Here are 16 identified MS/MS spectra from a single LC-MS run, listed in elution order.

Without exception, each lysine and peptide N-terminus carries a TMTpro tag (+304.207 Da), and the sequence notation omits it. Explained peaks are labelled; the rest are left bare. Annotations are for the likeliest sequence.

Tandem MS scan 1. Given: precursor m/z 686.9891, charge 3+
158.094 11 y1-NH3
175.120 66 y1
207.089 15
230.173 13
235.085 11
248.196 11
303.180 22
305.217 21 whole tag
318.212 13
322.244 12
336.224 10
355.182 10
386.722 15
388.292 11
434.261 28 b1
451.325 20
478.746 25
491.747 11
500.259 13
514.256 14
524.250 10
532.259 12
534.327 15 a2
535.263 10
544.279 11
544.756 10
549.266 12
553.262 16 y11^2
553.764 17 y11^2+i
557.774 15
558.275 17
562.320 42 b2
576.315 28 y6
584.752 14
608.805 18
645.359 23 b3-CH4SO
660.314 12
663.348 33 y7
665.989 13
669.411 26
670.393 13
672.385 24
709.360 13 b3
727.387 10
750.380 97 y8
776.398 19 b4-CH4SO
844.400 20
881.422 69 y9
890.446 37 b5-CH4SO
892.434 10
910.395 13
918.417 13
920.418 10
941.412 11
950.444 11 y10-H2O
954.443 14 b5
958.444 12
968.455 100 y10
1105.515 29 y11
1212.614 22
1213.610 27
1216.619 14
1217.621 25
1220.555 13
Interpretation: EQM[Oxidation]MNHSMSSGSGSLR (confidence 0.99)
Bonds covered: 10 of 15; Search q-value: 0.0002

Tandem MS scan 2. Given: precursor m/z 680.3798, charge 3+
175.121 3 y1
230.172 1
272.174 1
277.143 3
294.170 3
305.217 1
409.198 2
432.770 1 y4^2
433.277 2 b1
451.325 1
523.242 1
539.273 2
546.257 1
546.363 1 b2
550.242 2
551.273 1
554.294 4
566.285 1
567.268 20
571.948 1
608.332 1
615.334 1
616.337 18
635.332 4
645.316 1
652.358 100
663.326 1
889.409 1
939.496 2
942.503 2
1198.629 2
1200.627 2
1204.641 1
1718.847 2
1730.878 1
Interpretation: QIQQEEDEKQR (confidence 0.90)
Bonds covered: 4 of 10; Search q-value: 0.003

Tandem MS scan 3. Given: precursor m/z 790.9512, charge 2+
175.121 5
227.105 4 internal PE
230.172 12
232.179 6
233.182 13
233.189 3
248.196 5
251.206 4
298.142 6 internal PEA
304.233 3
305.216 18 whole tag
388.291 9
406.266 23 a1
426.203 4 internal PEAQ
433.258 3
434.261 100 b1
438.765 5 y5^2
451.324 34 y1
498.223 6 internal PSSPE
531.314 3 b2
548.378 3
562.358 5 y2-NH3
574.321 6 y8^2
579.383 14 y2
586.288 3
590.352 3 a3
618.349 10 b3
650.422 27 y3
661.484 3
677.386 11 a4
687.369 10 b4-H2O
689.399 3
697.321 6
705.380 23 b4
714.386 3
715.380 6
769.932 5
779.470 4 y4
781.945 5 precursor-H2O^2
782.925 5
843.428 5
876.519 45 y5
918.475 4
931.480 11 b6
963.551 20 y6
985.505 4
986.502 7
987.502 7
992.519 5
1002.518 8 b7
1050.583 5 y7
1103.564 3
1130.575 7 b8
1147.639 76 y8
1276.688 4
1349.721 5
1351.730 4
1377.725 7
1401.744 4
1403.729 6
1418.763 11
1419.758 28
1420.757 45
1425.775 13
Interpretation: EPSSPEAQK (confidence 0.99)
Bonds covered: 8 of 8; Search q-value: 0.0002

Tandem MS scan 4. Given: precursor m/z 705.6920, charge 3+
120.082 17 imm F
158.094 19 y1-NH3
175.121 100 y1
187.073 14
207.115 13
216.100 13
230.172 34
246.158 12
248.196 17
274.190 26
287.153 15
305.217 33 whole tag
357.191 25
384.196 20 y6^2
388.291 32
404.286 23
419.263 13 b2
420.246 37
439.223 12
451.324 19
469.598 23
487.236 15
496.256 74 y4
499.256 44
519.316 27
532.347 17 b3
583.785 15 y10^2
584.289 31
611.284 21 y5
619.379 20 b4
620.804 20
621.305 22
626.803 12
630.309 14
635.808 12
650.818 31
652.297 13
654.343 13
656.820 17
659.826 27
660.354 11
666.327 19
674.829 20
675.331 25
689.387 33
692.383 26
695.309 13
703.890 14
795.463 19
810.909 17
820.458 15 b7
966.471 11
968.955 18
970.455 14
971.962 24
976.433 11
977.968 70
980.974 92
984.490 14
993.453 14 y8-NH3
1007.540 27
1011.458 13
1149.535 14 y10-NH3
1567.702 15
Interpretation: GGISSGGEGVQDRDSSFR (confidence 0.99)
Bonds covered: 9 of 17; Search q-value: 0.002

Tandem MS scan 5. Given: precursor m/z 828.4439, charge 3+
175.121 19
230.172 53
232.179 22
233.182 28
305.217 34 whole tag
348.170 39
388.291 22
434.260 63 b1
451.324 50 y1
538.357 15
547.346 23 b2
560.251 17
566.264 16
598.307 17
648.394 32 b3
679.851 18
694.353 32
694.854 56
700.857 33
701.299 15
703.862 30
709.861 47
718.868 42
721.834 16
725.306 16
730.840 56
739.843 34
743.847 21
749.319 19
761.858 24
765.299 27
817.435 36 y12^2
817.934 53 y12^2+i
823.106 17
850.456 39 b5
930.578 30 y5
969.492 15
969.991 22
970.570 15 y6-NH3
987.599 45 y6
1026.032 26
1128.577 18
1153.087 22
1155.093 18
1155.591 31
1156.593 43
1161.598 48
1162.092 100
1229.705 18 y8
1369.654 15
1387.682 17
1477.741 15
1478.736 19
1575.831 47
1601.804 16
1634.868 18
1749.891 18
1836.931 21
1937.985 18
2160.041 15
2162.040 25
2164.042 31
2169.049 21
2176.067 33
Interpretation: ELTSDSSTENQGPPREK (confidence 0.99)
Bonds covered: 8 of 16; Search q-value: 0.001

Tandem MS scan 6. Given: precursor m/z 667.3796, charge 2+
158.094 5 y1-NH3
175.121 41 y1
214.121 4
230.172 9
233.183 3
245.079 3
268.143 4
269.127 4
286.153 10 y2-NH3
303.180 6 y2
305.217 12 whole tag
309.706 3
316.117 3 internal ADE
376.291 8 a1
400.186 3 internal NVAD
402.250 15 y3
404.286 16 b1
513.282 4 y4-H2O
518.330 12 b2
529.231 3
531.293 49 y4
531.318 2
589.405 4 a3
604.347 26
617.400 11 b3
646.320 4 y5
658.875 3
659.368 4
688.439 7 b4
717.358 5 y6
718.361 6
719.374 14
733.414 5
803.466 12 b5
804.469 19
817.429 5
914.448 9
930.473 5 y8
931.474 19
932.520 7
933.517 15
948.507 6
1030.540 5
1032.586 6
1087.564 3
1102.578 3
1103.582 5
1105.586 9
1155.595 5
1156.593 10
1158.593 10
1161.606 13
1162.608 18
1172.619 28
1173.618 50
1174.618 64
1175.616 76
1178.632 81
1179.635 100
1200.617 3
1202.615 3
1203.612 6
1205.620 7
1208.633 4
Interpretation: VNVADEVQR (confidence 0.99)
Bonds covered: 8 of 8; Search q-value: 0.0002

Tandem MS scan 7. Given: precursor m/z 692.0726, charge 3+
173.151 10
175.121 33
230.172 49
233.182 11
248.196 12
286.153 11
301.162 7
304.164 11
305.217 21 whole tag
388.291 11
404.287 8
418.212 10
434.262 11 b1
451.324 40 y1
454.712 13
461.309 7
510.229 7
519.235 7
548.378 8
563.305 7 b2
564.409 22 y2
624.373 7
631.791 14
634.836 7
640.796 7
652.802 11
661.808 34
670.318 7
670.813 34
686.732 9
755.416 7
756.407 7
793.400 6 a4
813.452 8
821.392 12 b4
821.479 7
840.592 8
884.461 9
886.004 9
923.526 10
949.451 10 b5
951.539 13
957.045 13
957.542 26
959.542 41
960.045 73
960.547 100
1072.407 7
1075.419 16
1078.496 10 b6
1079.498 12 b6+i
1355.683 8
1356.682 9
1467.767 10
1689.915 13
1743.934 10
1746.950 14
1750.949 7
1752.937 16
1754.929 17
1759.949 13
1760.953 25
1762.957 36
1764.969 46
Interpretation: EEEEQEKLK (confidence 0.90)
Bonds covered: 7 of 8; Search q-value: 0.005

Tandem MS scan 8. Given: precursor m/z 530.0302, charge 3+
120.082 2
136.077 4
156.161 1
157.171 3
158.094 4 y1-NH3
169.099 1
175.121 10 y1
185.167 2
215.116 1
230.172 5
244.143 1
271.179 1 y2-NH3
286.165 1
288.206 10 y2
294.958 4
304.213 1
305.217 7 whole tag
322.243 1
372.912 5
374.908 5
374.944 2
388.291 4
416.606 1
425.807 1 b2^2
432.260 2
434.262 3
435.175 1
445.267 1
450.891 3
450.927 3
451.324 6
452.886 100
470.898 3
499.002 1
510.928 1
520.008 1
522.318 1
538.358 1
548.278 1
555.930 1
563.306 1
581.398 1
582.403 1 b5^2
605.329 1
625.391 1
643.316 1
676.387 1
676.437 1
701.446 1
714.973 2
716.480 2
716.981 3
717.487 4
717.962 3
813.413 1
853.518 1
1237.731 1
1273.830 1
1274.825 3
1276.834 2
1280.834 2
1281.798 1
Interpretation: KLLSLHLR (confidence 0.90)
Bonds covered: 4 of 7; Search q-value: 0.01

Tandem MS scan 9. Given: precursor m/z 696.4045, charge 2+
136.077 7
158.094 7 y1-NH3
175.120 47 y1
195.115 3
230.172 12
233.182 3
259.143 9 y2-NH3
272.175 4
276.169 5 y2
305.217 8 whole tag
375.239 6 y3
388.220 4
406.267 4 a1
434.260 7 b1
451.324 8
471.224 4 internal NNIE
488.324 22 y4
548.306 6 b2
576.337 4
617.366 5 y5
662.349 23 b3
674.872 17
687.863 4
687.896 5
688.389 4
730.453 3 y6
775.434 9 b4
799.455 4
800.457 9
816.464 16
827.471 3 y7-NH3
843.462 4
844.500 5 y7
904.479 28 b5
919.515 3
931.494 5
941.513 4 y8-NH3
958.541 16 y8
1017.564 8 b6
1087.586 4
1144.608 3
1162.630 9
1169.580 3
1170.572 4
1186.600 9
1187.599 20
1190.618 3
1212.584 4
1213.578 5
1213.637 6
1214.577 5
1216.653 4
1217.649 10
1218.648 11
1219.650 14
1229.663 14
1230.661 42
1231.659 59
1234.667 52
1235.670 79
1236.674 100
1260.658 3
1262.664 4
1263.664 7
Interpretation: ENNIEIVTR (confidence 0.99)
Bonds covered: 8 of 8; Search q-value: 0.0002

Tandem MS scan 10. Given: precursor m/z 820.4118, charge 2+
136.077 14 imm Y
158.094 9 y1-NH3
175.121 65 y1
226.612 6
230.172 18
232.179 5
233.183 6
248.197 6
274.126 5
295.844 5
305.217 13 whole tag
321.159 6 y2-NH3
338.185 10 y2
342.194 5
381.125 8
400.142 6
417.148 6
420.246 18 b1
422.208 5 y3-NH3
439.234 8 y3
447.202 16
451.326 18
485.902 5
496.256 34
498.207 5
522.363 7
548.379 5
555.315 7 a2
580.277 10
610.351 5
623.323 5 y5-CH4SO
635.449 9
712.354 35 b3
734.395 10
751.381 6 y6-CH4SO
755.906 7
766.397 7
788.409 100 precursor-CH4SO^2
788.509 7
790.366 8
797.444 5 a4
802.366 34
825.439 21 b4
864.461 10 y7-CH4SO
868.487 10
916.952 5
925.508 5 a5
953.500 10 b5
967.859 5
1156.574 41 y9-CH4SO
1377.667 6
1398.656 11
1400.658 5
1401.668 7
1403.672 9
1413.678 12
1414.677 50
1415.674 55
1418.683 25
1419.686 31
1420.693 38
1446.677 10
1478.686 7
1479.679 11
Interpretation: DYELQTM[Oxidation]TYR (confidence 0.99)
Bonds covered: 7 of 9; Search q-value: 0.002

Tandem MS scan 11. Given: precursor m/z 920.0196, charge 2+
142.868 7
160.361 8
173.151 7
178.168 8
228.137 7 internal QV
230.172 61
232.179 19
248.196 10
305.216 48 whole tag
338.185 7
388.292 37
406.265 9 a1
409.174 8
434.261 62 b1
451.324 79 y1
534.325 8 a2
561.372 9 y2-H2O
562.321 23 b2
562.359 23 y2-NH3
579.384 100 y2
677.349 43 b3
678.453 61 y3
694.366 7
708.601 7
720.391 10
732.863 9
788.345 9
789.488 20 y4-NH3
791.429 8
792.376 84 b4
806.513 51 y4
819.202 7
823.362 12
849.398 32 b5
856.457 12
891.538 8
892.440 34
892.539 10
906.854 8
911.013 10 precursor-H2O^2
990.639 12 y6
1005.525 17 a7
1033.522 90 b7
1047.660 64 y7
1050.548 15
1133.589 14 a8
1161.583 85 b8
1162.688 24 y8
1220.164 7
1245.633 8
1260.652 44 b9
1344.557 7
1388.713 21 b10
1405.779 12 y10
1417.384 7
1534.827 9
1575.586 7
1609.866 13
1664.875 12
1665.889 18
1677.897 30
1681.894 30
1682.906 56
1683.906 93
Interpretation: EQDDGALQVQK (confidence 0.99)
Bonds covered: 9 of 10; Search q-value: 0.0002

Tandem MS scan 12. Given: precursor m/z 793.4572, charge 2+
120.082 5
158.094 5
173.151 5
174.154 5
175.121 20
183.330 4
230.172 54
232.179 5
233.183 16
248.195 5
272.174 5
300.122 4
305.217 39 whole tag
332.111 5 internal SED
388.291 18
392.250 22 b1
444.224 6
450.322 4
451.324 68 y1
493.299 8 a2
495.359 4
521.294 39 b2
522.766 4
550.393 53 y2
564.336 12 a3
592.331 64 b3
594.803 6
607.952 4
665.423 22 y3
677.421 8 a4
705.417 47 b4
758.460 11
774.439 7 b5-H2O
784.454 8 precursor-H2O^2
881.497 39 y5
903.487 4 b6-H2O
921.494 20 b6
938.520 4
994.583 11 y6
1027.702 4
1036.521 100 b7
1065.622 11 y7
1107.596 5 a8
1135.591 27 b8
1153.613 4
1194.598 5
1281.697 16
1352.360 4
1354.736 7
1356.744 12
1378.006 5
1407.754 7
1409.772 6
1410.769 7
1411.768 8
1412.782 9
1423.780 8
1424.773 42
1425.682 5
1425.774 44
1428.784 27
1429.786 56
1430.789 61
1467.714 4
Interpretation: SEALSEDVK (confidence 0.99)
Bonds covered: 7 of 8; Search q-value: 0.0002

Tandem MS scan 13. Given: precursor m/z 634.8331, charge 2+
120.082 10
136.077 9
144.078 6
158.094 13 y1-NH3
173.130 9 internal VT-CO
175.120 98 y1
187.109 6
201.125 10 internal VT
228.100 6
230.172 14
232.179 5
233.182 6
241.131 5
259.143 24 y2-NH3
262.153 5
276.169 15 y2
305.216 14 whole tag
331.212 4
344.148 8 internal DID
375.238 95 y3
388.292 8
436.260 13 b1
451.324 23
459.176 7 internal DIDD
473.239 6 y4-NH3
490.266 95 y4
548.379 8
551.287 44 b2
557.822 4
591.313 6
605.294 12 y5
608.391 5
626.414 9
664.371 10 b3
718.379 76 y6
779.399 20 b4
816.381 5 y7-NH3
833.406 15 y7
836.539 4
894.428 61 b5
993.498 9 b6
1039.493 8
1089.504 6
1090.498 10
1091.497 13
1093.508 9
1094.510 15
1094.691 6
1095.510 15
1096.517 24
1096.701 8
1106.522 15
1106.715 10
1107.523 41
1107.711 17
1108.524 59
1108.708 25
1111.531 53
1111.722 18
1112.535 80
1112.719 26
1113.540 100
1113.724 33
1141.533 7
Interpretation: MDIDDVTR (confidence 0.99)
Bonds covered: 7 of 7; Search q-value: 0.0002

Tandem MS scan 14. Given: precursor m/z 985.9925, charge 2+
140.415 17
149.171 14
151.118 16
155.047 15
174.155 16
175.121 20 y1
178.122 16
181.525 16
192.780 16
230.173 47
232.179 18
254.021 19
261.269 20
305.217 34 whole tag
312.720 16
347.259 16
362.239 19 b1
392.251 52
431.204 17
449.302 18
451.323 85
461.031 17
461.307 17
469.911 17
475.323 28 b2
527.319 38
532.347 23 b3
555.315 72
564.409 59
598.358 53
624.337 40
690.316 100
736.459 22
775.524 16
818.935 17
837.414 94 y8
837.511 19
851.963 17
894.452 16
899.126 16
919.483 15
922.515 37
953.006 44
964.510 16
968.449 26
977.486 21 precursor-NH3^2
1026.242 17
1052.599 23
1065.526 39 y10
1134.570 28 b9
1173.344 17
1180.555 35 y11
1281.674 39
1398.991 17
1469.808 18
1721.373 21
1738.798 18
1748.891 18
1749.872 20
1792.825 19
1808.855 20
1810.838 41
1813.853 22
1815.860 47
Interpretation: GLGSGDDLDSSSLNSSR (confidence 0.90)
Bonds covered: 7 of 16; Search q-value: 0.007

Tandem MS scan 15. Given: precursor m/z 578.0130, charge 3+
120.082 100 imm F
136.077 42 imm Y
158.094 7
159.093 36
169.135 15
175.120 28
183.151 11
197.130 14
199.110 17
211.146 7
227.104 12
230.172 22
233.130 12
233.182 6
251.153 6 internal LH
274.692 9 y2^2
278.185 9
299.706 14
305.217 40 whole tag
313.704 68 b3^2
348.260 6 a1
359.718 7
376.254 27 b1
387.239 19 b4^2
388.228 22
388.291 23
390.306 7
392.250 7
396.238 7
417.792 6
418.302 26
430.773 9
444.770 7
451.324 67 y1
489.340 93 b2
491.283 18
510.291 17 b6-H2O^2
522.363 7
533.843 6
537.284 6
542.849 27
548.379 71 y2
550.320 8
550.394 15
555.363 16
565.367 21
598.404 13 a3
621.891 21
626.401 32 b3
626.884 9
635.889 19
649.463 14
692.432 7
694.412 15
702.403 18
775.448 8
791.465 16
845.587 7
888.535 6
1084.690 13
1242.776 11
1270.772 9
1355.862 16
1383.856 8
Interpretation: ALHFYTFPK (confidence 0.99)
Bonds covered: 6 of 8; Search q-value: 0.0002

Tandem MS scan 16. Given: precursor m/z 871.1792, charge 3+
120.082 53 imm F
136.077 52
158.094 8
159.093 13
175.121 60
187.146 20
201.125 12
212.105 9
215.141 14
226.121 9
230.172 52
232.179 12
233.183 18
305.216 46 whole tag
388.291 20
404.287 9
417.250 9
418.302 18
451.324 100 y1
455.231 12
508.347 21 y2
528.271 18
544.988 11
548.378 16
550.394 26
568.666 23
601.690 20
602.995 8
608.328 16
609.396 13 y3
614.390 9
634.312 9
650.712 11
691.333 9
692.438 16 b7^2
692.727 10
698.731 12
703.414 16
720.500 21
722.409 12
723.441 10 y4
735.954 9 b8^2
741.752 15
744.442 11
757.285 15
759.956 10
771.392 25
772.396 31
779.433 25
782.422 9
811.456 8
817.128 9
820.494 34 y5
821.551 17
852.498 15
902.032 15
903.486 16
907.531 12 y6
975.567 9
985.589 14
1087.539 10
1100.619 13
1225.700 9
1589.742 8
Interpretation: GLKLTFDSSFSPNTGK (confidence 0.98)
Bonds covered: 8 of 15; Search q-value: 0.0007

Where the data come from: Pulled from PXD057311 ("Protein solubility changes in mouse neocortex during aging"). The sample derives from Mus musculus. The sample: run type: fraction series; material: neocortex; fraction: basic pH fraction 42. Enzymatic digestion was performed using trypsin. The spectra come from Orbitrap Exploris 480, and fragmentation was by HCD.